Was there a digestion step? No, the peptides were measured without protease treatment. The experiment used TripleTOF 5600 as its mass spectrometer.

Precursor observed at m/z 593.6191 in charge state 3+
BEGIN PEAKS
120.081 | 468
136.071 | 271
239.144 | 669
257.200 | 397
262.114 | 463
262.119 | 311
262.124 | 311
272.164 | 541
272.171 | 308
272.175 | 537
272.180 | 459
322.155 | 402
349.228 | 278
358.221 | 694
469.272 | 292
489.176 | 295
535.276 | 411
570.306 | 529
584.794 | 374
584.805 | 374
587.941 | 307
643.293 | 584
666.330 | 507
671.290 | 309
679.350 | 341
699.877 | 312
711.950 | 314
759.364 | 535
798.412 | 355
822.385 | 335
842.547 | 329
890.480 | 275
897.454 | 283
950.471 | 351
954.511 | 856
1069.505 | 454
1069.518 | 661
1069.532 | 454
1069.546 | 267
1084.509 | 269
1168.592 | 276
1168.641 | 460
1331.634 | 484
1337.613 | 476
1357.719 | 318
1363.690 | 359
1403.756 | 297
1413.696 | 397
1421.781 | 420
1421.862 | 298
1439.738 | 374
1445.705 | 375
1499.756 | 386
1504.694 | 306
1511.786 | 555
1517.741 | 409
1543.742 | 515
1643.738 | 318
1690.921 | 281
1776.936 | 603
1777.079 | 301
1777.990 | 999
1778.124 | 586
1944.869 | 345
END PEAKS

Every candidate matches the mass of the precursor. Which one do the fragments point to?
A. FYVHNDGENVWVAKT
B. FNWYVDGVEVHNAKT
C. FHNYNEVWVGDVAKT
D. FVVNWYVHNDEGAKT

It is B, FNWYVDGVEVHNAKT.

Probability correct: 99%
Matched peaks: y9 (954.511) | y13^2 (759.364) | y5 (570.306) | y12^2 (666.330) | y12 (1331.634) | Imm-F (120.081) | y10 (1069.532) | y10^2 (535.276) | y13 (1517.741) | y13-H2O (1499.756) | y11^2 (584.805) | y7 (798.412) | b2 (262.119) | parent-NH3^3 (587.941) | y8 (897.454) | y11 (1168.592)